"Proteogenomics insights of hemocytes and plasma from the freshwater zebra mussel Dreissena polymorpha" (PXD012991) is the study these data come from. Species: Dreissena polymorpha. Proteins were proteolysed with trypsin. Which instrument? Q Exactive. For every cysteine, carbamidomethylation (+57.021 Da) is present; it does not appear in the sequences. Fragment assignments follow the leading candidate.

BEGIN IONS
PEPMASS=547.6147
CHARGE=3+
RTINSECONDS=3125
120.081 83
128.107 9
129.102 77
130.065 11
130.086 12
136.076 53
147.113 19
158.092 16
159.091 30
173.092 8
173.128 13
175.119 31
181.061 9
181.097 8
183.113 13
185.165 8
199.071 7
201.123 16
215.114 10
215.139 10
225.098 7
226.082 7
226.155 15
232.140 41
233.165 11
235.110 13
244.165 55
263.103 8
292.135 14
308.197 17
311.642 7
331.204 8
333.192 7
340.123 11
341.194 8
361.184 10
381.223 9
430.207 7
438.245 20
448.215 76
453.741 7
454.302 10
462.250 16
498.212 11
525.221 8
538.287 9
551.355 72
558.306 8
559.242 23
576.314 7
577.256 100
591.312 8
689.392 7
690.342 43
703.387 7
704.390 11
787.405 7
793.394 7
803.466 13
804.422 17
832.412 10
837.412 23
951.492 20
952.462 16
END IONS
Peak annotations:
| m/z | ion |
|---|---|
| 577.26 | y_5 |
| 120.08 | Imm-F |
| 448.22 | y_4 |
| 690.34 | y_6 |
| 232.14 | y_2 |
| 175.12 | y_1 |
| 837.41 | y_7 |
| 559.24 | y_5-H2O |
| 951.49 | b_8 |
| 804.42 | b_7 |
| 158.09 | y_1-NH3 |
| 235.11 | int(DF-CO) |
| 361.18 | y_3 |
| 215.11 | y_2-NH3 |
| 181.10 | y_3 2+ |
| 263.10 | int(DF) |
| 558.31 | b_5-H2O |
| 430.21 | y_4-H2O |
| 787.41 | b_7-NH3 |
| 689.39 | b_6 |
| 333.19 | b_3 |
| 576.31 | b_5 |
Ranked matches:
1) KGFKDIDFLESEGR	99%
Molecular formula: C73H113N19O24
Bond coverage: 10 of 13
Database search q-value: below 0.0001
Protein match: Hydroxylamine reductase (DPMN_015673, A0A9D4S3U6)
Neutral mass: 1639.822 Da
Residues whose order the peaks leave open: K1-F3, K4-D5